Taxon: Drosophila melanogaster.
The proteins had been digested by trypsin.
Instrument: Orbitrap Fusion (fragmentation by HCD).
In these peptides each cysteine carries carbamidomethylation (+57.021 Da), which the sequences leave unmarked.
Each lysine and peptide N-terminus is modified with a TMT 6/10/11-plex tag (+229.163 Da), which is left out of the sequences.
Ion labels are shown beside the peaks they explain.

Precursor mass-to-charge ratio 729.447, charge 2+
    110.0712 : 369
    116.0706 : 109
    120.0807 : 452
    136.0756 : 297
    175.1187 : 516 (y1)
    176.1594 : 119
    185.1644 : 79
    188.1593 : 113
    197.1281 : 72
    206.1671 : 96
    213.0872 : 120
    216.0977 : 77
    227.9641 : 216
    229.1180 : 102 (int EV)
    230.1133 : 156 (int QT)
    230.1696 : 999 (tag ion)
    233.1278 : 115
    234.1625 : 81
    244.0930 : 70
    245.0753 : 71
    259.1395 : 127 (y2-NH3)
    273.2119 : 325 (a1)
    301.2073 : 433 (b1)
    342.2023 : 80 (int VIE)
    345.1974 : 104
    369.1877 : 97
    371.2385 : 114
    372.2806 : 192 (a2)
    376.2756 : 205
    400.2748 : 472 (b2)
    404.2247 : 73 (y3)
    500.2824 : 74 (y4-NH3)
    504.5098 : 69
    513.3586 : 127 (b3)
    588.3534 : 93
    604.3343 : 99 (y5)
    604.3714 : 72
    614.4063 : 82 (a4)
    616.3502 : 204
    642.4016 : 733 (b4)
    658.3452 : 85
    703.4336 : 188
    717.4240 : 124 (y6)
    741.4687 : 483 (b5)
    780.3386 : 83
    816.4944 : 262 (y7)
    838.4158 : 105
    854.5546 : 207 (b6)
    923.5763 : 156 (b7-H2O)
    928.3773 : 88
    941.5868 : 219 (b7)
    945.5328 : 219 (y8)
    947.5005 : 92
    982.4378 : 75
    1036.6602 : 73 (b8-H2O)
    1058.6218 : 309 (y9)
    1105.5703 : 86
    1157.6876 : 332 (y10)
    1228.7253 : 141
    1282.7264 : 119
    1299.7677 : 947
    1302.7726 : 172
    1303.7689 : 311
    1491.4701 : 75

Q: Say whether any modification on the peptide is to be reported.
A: No, nothing to report.

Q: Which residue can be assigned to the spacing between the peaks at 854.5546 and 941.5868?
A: The match is serine (S): gap 87.0322, residue mass 87.0320.

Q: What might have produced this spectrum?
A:
* AVIEVLSLQTR (0.99)